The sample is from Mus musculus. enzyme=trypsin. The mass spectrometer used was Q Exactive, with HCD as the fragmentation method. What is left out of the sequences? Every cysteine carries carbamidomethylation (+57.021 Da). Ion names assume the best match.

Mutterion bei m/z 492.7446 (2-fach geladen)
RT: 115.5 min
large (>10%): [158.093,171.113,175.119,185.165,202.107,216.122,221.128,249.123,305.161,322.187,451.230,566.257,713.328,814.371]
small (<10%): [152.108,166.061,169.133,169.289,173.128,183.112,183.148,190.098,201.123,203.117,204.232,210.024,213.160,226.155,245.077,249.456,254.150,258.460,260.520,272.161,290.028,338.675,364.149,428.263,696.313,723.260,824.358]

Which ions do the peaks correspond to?
175.119 y1 +R; 322.187 y2 +F; 451.230 y3 +E; 566.257 y4 +D; 713.328 y5 +F; 814.371 y6 +T; 171.113 b2 +GI; 272.161 b3 +T; 158.093 y1-NH3; 305.161 y2-NH3; 254.150 b3-H2O; 221.128 internal-TF-CO; 245.077 internal-DE; 249.123 internal-TF; 364.149 internal-TFD

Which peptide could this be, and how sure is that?
GITFDEFR
Est. probability: 99%

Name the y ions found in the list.
y1, y2, y3, y4, y5 and y6.

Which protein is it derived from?
Calcium uptake protein 3, mitochondrial (Micu3, Q9CTY5), residues 413 to 420.

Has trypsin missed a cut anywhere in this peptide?
No missed sites.